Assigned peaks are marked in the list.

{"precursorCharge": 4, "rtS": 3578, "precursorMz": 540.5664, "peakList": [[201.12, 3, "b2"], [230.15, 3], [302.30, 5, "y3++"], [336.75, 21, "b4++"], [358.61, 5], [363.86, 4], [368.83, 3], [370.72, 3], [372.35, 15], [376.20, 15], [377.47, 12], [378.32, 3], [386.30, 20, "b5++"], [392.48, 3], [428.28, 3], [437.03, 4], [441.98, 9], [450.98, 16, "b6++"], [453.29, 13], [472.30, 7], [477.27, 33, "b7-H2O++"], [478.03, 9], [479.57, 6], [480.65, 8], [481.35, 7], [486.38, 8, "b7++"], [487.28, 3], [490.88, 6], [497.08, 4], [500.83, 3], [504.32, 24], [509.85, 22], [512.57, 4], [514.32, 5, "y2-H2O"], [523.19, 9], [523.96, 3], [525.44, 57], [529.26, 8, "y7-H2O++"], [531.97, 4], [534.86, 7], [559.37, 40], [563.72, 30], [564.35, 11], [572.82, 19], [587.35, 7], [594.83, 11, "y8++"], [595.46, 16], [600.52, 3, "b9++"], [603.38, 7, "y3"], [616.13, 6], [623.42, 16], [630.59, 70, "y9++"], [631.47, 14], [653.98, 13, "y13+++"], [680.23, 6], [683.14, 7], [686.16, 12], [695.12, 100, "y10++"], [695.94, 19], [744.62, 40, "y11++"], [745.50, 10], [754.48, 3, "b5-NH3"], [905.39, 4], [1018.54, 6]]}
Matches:
1. LSNK[TMT6plex]VEAIDVEEAK[TMT6plex]R	99%
Modifications: a TMT 6/10/11-plex tag on K4 and a TMT 6/10/11-plex tag on K14
Elemental formula: C88[13C]8H165N23[15N]2O30
Calculated mass: 2158.2363 Da
Mass error: +0.1 ppm
Intensity explained: 42%
Backbone bonds with an ion: 7 of 14
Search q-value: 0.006
Species: Homo sapiens
Neutral mass: 2158.236 Da
Stretches of unproven order: L1-S2, N3-K4, I8-D9, V10-E12, A13-R15

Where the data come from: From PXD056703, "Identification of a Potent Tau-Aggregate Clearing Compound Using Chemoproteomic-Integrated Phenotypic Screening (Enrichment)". Taxon: Homo sapiens. Sample details: strain: SH-SY5Y; material: cell lysate; extract: streptavidin enrichment of probe-labelled proteins. The proteins had been digested by trypsin. Precursors were fragmented using CID; instrument: Orbitrap Fusion Lumos. MS2 resolution: low (0.5 m/z tolerance).